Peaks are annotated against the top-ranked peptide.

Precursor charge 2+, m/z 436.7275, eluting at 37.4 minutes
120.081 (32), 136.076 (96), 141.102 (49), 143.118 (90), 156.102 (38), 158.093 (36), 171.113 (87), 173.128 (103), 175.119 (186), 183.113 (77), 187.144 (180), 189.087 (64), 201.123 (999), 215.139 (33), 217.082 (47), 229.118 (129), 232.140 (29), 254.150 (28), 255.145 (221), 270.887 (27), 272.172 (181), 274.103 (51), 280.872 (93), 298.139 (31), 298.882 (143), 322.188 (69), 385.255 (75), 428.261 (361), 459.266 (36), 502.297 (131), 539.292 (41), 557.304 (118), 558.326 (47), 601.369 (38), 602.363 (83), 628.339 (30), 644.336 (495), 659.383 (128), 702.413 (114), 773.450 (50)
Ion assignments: y1 +R 175.119 | y2 +P 272.172 | y4 +GV 428.261 | y5 +E 557.304 | y6 +S 644.336 | b2 +DL 229.118 | y1-NH3 158.093 | y2-NH3 255.145 | y5-H2O 539.292 | b3-H2O 298.139 | a2 201.123 | internal SE-CO 189.087 | internal SE 217.082 | internal GVP 254.150 | internal SEG 274.103
Match: DLSEGVPR
Confidence: 99%
Modifications: none; Precursor error: +0.6 ppm; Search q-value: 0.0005; From protein: C-type lectin domain-containing protein (PTSG_10931, F2URF2); Location: 281-288

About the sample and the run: Digestion: trypsin.